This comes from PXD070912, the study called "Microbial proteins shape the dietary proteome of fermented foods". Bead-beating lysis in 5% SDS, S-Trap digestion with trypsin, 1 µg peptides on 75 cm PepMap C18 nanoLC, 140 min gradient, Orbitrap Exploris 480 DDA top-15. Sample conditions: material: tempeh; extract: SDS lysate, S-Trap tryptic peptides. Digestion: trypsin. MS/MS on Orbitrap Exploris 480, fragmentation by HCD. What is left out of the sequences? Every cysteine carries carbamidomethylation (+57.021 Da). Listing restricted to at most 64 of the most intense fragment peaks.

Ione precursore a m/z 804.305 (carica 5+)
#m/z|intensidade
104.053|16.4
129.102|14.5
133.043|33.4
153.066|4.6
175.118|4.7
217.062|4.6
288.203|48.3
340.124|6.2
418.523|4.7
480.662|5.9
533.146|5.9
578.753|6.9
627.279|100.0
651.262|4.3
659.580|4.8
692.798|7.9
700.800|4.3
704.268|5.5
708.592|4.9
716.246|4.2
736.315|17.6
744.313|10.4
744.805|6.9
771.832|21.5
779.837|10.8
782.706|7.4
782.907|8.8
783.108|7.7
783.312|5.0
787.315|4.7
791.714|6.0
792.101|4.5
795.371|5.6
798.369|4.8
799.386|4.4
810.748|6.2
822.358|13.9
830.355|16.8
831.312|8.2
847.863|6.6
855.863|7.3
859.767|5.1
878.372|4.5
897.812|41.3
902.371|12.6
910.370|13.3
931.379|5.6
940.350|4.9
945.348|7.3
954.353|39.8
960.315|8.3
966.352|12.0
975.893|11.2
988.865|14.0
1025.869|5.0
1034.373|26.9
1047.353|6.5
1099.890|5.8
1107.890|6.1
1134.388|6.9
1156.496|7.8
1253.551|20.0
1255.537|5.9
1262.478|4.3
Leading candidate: SDHSSSDDESSKPCCDLCM[+15.9949]CTASMPPQCHCADIR, 70%; else SDHSSSDDESSKPCCDLCMCTASM[+15.9949]PPQCHCADIR, 25%
The site of the modification is ambiguous.
Neutral mass: 4016.489 Da
Marked peaks (best match):
  175.118 y1
  288.203 y2
  931.379 y7
  1156.496 y9
  578.753 y9++
  1253.551 y10
  627.279 y10++
  418.523 y10+++
  692.798 y11++
  736.315 y12++
  771.832 y13++
  822.358 y14++
  902.371 y15++
  975.893 y16++
  704.268 y17+++
  340.124 b3
  716.246 b7
  960.315 b9
  480.662 b9++
  1047.353 b10
  1134.388 b11
  1262.478 b12
  897.812 b16++
  954.353 b17++
  1034.373 b18++
  1107.890 b19++
  945.348 b17-H2O++
  533.146 int(PCCD)
  104.053 imm. M
  133.043 imm. C(cam)